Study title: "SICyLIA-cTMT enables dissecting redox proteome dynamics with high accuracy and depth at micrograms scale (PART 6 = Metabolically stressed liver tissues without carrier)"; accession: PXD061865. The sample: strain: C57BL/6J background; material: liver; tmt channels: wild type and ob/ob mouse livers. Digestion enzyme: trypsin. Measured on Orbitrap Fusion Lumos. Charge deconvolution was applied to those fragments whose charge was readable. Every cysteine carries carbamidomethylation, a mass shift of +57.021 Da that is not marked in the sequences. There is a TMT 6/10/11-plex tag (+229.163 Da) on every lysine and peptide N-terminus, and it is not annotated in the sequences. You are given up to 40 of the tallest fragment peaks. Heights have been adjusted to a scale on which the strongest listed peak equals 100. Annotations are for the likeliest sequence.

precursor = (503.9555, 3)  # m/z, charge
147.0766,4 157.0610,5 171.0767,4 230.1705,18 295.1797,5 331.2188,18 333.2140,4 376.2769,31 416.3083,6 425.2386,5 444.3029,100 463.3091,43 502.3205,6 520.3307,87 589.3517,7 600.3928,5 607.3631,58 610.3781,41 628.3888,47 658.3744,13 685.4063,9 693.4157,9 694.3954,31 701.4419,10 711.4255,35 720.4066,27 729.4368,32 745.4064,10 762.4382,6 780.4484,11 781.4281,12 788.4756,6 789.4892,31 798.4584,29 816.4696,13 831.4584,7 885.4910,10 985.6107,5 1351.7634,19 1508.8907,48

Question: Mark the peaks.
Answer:
| m/z | ion |
|---|---|
| 376.2769 | y1 +K |
| 463.3091 | y2 +S |
| 520.3307 | y3 +G |
| 607.3631 | y4 +S |
| 694.3954 | y5 +S |
| 781.4281 | y6 +S |
| 331.2188 | b1 +T |
| 444.3029 | b2 +L |
| 628.3888 | b4 +PS |
| 729.4368 | b5 +T |
| 816.4696 | b6 +S |
| 502.3205 | y3-H2O |
| 589.3517 | y4-H2O |
| 295.1797 | y4-H2O++ |
| 610.3781 | b4-H2O |
| 711.4255 | b5-H2O |
| 798.4584 | b6-H2O |
| 885.4910 | b7-H2O |
| 416.3083 | a2 |
| 600.3928 | a4 |
| 701.4419 | a5 |
| 788.4756 | a6 |
| 230.1705 | intact tag |

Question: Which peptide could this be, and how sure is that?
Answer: TLPSTSSSGSK
Chance of being right: 0.99

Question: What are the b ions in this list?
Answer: b1, b2, b4, b5 and b6.

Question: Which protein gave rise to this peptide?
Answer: Nuclear factor 1 C-type (Nfic, P70255), residues 270 to 280.